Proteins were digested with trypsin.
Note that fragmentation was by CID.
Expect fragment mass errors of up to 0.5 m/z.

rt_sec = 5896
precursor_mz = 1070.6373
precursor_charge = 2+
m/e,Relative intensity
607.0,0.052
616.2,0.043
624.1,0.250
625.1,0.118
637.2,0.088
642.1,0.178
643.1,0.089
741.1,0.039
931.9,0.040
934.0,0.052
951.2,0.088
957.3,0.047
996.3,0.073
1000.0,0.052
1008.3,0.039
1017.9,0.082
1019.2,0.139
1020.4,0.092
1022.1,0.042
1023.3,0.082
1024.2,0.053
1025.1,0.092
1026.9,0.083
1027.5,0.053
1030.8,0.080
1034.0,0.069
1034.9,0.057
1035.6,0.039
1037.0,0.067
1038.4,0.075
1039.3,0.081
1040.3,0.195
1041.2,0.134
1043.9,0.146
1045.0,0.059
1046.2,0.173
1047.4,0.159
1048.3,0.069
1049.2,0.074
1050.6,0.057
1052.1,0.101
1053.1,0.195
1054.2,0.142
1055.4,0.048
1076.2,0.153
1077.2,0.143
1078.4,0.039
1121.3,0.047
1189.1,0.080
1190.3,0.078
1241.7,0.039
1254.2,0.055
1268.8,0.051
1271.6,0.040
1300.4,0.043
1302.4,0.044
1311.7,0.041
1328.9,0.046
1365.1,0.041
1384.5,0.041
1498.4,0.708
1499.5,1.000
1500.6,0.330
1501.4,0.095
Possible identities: unknown